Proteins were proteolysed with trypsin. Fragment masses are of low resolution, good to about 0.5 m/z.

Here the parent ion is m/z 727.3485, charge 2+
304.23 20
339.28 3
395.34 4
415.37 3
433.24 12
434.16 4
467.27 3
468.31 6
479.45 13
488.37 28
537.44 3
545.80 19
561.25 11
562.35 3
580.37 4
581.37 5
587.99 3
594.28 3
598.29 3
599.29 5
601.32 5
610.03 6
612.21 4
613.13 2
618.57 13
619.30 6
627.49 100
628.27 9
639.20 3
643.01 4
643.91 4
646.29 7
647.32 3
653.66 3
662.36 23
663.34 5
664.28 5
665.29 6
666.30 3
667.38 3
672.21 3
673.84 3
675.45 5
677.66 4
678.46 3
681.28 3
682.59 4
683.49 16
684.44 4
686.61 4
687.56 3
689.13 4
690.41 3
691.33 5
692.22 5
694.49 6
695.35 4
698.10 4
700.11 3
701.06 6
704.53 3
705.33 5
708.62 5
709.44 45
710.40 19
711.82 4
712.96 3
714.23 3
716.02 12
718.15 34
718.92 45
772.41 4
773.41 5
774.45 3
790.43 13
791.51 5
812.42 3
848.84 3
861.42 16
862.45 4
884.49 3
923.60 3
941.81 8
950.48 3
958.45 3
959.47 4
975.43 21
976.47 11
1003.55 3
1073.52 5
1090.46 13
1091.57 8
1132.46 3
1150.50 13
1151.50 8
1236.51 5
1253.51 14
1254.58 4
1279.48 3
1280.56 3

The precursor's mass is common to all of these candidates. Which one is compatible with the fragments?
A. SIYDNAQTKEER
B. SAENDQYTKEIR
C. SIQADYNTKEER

The peptide is SIYDNAQTKEER (A).

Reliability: secure
Peak annotations: 304.23 -> y2, 433.24 -> y3, 561.25 -> y4, 662.36 -> y5, 790.43 -> y6, 861.42 -> y7, 975.43 -> y8, 488.37 -> y8++, 1090.46 -> y9, 545.80 -> y9++, 1253.51 -> y10, 627.49 -> y10++, 664.28 -> b6, 1150.50 -> b10, 1279.48 -> b11, 772.41 -> y6-H2O, 773.41 -> y6-NH3, 958.45 -> y8-NH3, 479.45 -> y8-H2O++, 1236.51 -> y10-NH3, 646.29 -> b6-H2O, 1003.55 -> b9-H2O, 1132.46 -> b10-H2O, 718.15 -> precursor-H2O++, 434.16 -> y3 iso1, 562.35 -> y4 iso1, 663.34 -> y5 iso1, 791.51 -> y6 iso1, 862.45 -> y7 iso1, 976.47 -> y8 iso1, 1091.57 -> y9 iso1, 1151.50 -> b10 iso1, 1254.58 -> y10 iso1